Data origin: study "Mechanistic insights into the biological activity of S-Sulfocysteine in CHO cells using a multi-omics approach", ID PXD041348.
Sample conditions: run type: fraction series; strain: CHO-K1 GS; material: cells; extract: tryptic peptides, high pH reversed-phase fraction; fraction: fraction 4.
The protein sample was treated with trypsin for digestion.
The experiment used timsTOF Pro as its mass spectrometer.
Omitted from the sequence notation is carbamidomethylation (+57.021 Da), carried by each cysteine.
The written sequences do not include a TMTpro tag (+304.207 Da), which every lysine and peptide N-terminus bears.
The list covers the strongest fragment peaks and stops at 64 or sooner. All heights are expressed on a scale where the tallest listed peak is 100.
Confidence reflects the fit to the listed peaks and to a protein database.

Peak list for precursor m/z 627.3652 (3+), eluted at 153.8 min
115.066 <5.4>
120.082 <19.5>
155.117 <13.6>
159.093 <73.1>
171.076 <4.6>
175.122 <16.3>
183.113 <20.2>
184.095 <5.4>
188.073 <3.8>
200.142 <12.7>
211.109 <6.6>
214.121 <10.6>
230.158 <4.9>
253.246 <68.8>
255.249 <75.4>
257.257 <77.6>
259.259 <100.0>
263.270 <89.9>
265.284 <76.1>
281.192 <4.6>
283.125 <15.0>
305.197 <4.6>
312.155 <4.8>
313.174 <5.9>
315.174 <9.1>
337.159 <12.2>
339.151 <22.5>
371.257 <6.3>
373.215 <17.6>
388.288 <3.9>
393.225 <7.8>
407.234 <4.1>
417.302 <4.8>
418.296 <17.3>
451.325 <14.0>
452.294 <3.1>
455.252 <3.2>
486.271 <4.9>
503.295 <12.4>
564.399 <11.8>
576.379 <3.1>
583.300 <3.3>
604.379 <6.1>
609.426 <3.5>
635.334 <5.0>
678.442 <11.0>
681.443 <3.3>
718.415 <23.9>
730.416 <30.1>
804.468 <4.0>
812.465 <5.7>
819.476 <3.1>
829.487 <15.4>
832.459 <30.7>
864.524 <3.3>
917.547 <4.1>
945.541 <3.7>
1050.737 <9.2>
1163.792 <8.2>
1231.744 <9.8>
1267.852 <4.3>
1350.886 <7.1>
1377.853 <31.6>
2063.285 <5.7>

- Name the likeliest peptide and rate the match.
  LWNNLAWNLK
Chance of being right: 0.90

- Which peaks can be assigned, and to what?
  * 159.09 = immonium W
* 832.46 = b4
* 718.42 = b3
* 418.30 = b1
* 564.40 = y2
* 678.44 = y3
* 604.38 = b2
* 917.55 = a5
* 804.47 = a4
* 945.54 = b5
* 864.52 = y4
* 576.38 = a2

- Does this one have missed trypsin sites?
  Count: 0.

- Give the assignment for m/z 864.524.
  That's y4 at m/z 864.524, in other words the last 4 residues (WNLK), charge 1+.

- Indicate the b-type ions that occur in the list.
  b1, b2, b3, b4 and b5.